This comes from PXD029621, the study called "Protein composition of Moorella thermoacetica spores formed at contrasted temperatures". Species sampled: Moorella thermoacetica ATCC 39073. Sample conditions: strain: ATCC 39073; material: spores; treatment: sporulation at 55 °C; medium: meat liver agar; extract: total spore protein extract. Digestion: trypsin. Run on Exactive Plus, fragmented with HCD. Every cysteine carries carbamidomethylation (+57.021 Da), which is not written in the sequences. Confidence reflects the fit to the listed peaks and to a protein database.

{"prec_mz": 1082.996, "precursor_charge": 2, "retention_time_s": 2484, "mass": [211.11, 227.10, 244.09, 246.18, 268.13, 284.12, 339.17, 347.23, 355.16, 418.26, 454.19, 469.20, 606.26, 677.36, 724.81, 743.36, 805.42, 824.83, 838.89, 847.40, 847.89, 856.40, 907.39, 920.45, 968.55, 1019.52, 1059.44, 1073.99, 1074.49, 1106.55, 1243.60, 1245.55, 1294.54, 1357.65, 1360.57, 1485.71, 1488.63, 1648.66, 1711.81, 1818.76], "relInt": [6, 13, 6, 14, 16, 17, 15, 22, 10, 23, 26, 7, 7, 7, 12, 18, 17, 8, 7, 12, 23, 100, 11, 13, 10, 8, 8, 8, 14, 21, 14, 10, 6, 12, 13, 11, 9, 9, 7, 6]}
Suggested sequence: LD[Dehydrated]GADPEGANHSVDQCVATVK
Confidence: 85%
Other contenders: something else (confidence 15%)
Mods: dehydration on D2; Chemical formula: C89H141N27O34S; Calculated mass: 2163.9855 Da; Bond coverage: 16 of 20; Taxon: Moorella thermoacetica; Measured neutral mass: 2163.977 Da
Identified fragments:
211.11: b2
227.10: internal-PE
244.09: internal-DQ
246.18: y2
268.13: b3
284.12: internal-ADP
339.17: b4
347.23: y3
355.16: internal-PEGA
418.26: y4
454.19: b5
469.20: internal-PEGAN
606.26: internal-PEGANH
677.36: y6
743.36: y14²⁺
805.42: y7
824.83: b16²⁺
847.40: y16-H2O²⁺
847.89: y16-NH3²⁺
856.40: y16²⁺
920.45: y8
1019.52: y9
1059.44: b11
1073.99: prec-H2O²⁺
1074.49: prec-NH3²⁺
1106.55: y10
1243.60: y11
1245.55: b13
1357.65: y12
1360.57: b14
1485.71: y14
1488.63: b15
1648.66: b16
1711.81: y16
1818.76: b18